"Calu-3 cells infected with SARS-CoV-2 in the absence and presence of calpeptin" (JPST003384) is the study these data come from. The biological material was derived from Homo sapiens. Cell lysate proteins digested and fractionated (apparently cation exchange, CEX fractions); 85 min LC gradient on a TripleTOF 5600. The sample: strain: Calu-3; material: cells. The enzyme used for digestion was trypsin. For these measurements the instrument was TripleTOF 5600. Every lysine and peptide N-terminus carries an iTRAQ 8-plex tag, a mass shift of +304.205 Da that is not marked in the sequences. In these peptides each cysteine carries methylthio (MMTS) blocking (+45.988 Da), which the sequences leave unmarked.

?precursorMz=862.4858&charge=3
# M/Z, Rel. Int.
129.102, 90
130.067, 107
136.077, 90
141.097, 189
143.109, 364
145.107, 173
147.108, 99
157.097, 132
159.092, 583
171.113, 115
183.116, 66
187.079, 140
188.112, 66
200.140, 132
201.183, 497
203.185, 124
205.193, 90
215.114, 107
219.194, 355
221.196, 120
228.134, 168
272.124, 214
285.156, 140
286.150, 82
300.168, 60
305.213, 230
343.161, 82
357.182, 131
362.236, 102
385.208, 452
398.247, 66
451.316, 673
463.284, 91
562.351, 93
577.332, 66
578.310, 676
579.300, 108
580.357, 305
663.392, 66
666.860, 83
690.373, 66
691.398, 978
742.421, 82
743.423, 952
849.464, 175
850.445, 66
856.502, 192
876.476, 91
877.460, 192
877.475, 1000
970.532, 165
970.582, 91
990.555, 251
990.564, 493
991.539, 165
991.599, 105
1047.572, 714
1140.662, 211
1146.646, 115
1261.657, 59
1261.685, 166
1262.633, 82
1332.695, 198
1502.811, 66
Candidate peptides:
* GTDLWLGVDALGLNIYEK 99%
Chemical formula: C105[13C]14H189N27[15N]2O34; Calculated monoisotopic mass: 2584.4362 Da; Precursor mass error: -0.2 ppm; Matched intensity: 66%; Cleavages seen: 17 of 17; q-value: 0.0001; Protein match: Ezrin (EZR, P15311); Protein positions: 213-230; Residues the ladder does not order: none
Matched peaks: 877.48 b5 | 691.40 b4 | 743.42 y3 | 1047.57 b7 | 578.31 b3 | 451.32 y1 | 159.09 immonium W | 385.21 internal LGVD | 580.36 y2 | 990.56 b6 | 305.21 whole tag | 272.12 internal GVD | 1140.66 y7 | 1332.70 b10 | 856.50 y4 | 228.13 internal LN | 1261.69 b9 | 970.53 y5 | 285.16 internal GLN | 157.10 internal GV | 200.14 internal LN-CO | 1146.65 b8 | 171.11 internal LG | 362.24 b1 | 562.35 y2-H2O | 463.28 b2 | 129.10 internal GV-CO | 136.08 immonium Y | 343.16 internal GVDA | 1502.81 b12 | 300.17 internal LW